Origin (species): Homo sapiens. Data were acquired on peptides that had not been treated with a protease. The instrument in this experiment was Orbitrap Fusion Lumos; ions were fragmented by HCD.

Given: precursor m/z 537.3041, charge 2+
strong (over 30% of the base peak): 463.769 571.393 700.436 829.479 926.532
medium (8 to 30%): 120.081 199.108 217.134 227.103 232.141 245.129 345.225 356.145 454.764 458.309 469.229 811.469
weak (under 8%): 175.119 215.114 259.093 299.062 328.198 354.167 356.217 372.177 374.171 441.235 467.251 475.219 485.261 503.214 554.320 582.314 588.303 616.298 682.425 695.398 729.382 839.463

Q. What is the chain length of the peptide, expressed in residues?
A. 9 residues in total.

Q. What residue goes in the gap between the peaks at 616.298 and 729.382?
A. The spacing comes out at 113.084. That corresponds to leucine or isoleucine (L/I), residue mass 113.084.

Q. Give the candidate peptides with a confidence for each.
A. FPEELIIGR
Match confidence: almost certain, 99%
Other contenders: none

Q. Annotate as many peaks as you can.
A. 175.119 y1, 232.141 y2, 345.225 y3, 458.309 y4, 571.393 y5, 700.436 y6, 829.479 y7, 926.532 y8, 463.769 y8 2+, 245.129 b2, 374.171 b3, 503.214 b4, 616.298 b5, 729.382 b6, 215.114 y2-NH3, 328.198 y3-NH3, 682.425 y6-H2O, 811.469 y7-H2O, 454.764 y8-H2O 2+, 217.134 a2, 475.219 a4, 588.303 a5, 199.108 internal-PE-CO, 227.103 internal-PE, 259.093 internal-EE, 354.167 internal-EEL-H2O, 356.145 internal-PEE, 356.217 internal-ELI, 372.177 internal-EEL, 469.229 internal-PEEL, 485.261 internal-EELI, 582.314 internal-PEELI, 695.398 internal-PEELII, 120.081 Imm-F